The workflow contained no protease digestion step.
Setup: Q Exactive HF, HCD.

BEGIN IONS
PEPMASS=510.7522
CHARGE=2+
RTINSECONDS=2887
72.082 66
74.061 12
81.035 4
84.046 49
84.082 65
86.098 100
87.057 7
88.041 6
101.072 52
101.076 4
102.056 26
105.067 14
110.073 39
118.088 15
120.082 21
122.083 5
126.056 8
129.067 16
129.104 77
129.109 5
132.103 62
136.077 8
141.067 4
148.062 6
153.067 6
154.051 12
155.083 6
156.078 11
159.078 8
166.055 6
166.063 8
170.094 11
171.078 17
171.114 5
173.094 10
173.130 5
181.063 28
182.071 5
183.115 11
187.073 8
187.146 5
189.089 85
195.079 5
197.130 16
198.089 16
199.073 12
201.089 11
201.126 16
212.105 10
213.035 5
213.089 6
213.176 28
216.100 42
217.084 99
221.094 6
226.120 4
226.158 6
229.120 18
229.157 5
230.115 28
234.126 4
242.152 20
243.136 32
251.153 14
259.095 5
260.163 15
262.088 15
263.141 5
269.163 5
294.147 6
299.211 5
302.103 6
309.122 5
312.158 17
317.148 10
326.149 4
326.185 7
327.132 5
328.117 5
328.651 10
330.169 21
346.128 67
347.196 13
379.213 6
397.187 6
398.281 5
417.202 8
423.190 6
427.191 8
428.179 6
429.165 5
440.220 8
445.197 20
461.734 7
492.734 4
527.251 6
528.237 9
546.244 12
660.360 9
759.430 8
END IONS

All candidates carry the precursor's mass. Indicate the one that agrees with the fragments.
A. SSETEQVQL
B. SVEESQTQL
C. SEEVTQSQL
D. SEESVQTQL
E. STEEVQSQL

SEEVTQSQL (C). The number of matched b and y ions is 2 for A, 3 for B, 7 for C, 4 for D and 5 for E.

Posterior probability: 99%
Peak annotations: V immonium (72.082); T immonium (74.061); E-18 immonium (84.046); L/I immonium (86.098); Q immonium (101.072); E immonium (102.056); y1 (132.103); a2 (189.089); b2-18 (199.073); b2 (217.084); y2-18 (242.152); y2-17 (243.136); y2 (260.163); internal TQS (317.148); b3-18 (328.117); y3-17 (330.169); b3 (346.128); y3 (347.196); a4 (417.202); b4 (445.197); b5-18 (528.237); b5 (546.244)